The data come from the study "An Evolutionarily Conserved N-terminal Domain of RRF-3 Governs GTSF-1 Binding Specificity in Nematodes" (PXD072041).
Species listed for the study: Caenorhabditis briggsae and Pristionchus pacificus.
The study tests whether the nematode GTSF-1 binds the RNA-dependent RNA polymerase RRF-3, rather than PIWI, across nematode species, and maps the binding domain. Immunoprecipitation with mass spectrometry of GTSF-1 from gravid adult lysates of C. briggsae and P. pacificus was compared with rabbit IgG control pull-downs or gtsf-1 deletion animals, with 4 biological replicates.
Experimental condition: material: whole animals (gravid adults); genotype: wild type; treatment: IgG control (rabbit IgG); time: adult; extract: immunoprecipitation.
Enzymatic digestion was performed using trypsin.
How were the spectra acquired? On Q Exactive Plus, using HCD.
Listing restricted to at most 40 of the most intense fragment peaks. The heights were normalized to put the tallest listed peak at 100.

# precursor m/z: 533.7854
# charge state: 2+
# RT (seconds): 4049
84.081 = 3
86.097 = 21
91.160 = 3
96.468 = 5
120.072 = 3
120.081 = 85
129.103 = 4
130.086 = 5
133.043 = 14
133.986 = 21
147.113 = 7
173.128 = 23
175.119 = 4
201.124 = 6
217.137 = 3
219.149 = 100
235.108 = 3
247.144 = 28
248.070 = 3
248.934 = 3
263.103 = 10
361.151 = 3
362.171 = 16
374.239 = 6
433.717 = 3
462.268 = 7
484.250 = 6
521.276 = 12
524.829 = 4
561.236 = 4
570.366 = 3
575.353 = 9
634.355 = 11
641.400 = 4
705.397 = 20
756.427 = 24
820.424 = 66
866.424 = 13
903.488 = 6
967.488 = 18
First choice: VFDAIM[+15.9949]NIK - 0.50; VFDAIM[+15.9949]NLK - 0.50
Observed mass: 1065.556 Da
Marked peaks under the best match:
147.113 → y1
374.239 → y3
521.276 → y4
634.355 → y5
705.397 → y6
820.424 → y7
967.488 → y8
484.250 → y8 2+
247.144 → b2
362.171 → b3
129.103 → y1-H2O
130.086 → y1-NH3
641.400 → y6-CH4SO
756.427 → y7-CH4SO
903.488 → y8-CH4SO
219.149 → a2
235.108 → int FD-CO
263.103 → int FD
84.081 → imm(K-NH3)
86.097 → imm(L/I)
120.081 → imm(F)